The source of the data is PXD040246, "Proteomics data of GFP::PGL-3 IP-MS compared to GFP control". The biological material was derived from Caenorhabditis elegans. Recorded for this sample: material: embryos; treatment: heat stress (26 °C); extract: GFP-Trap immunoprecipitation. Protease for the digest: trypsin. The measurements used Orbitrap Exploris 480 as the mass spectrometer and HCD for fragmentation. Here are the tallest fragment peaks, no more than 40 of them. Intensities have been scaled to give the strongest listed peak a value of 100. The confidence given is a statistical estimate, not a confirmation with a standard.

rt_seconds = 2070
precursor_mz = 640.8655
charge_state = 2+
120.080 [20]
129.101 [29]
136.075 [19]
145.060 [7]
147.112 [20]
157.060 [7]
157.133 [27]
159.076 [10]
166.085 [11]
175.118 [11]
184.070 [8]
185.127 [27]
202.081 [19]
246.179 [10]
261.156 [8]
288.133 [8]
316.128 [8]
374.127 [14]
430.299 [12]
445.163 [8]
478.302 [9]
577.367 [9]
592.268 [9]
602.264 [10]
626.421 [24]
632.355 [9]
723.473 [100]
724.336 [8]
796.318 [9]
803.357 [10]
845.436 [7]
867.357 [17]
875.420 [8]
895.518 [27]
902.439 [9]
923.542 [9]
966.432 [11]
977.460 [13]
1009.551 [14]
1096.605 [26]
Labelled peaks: y1+ (147.112) | y2+ (246.179) | y4+ (430.299) | y6+ (626.421) | y7+ (723.473) | y8+ (895.518) | y9+ (1009.551) | y10+ (1096.605) | b2+ (185.127) | y1-H2O+ (129.101) | a2+ (157.133) | parent-NH3++ (632.355) | internal AS (159.076) | internal SN-H2O (184.070) | internal SN (202.081) | internal SND(cam) (374.127) | internal ASND(cam) (445.163) | internal PPVAL (478.302) | internal PPVALV (577.367)
Candidate: LASND(cam)PPVALVK
How sure: 90%
Modified residues: carbamidomethylation on D5; Chemical formula: C57H97N15O18; Monoisotopic mass: 1279.7136 Da; Precursor error: +2.2 ppm; Intensity explained: 65%; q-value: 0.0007; Species: Caenorhabditis elegans; Precursor neutral mass: 1279.716 Da